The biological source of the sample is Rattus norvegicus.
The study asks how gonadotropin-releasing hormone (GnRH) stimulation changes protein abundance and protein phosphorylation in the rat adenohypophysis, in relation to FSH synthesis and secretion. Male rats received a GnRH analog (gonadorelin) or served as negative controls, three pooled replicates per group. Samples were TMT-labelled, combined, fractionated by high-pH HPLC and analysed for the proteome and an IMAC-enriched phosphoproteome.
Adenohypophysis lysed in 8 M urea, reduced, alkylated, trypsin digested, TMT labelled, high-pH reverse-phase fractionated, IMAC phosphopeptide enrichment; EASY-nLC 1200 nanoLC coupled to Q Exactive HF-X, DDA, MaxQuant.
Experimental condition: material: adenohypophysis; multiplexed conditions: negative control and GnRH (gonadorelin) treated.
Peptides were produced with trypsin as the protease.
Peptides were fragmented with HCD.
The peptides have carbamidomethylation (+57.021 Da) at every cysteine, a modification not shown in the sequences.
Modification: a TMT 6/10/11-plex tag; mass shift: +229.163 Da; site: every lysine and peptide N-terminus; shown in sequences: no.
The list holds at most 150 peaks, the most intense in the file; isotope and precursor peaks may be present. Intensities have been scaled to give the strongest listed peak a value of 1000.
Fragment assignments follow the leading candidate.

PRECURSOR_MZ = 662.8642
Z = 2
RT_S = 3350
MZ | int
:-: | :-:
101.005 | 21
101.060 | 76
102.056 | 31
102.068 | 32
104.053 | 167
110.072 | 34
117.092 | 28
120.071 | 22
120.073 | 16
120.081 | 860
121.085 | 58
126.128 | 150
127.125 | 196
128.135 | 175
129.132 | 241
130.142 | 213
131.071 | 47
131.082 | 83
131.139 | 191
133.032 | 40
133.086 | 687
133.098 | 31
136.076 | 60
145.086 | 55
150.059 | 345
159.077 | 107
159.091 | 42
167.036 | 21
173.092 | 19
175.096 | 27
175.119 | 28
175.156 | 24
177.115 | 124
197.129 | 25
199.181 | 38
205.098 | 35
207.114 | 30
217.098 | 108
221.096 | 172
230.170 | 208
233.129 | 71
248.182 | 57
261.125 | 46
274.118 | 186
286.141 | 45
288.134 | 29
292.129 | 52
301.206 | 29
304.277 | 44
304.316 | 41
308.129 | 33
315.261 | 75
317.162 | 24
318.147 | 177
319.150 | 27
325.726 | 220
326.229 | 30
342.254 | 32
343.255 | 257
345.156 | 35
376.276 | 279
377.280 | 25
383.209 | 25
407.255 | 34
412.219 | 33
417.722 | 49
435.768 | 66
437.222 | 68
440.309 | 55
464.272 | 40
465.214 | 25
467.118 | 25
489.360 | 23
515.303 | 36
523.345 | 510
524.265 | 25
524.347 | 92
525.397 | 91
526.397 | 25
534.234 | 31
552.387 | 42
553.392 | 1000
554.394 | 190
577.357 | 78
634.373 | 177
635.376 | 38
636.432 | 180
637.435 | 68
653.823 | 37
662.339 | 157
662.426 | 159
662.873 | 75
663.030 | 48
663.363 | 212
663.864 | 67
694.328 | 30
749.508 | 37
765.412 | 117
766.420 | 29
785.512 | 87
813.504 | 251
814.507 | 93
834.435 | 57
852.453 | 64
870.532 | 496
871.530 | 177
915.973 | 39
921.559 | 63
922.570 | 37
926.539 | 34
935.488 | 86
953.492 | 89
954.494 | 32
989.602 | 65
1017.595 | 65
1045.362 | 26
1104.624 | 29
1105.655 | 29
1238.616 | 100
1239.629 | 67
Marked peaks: 150.06 is y1 +M, 221.10 is y2 +A, 308.13 is y3 +S, 343.26 is b1 +L, 440.31 is b2 +P, 553.39 is b3 +L, 813.50 is b5 +PY, 870.53 is b6 +G, 1017.60 is b7 +F, 1104.62 is b8 +S, 315.26 is a1, 525.40 is a3, 785.51 is a5, 989.60 is a7, 131.08 is internal-SA-CO, 159.08 is internal-SA, 205.10 is internal-GF, 233.13 is internal-PY-CO, 261.13 is internal-PY, 274.12 is internal-GFS-H2O, 292.13 is internal-GFS, 318.15 is internal-PYG, 465.21 is internal-PYGF, 104.05 is imm M, 120.08 is imm F, 136.08 is imm Y, 230.17 is cleaved tag, 126.13 is tag reporter, 127.13 is tag reporter, 128.14 is tag reporter, 129.13 is tag reporter, 130.14 is tag reporter, 131.14 is tag reporter, 121.09 is imm F M+1, 319.15 is internal-PYG M+1, 526.40 is a3 M+1, 554.39 is b3 M+1, 814.51 is b5 M+1, 871.53 is b6 M+1
Match: LPLPYGFSAM
Reliability: near certain, 99%
PTMs: only the fixed ones
Elemental formula: C61[13C]4H98N11[15N]O15S
Precursor mass error: +2.9 ppm
From protein: Protein phosphatase 1G (Ppm1g, F1LNI5)
Residues: 23-32